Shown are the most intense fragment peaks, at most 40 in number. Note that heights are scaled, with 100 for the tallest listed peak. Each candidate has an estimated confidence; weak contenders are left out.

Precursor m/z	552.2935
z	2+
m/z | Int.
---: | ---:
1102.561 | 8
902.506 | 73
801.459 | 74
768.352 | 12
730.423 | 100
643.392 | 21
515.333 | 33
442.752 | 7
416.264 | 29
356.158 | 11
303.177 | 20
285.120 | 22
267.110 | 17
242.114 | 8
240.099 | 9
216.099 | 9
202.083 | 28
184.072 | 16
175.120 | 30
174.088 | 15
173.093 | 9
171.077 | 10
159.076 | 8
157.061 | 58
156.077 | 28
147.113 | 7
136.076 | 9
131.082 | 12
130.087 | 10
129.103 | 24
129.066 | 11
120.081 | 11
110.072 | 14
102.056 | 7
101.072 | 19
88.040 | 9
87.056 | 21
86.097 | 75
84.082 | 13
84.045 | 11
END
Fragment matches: y1 (175.120), y2 (303.177), y3 (416.264), y4 (515.333), y5 (643.392), y6 (730.423), y7 (801.459), y8 (902.506), b2 (202.083), y8-H2O^2 (442.752), b2-H2O (184.072), b3-H2O (285.120), b4-H2O (356.158), a1 (87.056), a2 (174.088), AS-CO internal (131.082), AS internal (159.076), TA internal (173.093), SQ internal (216.099), imm Q-NH3 (84.045), imm L/I (86.097), imm Q (101.072)
Match: (+57.02)-GSTASQVLQR
Confidence in the match: more likely than not
Neutral mass: 1102.572 Da

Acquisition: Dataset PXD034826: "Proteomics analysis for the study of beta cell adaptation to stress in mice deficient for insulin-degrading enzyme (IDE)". Sample from Mus musculus. Recorded for this sample: strain: NOD; material: pancreatic islets. Enzyme: trypsin. MS instrument: timsTOF. Charge deconvolution was applied to those fragments whose charge was readable.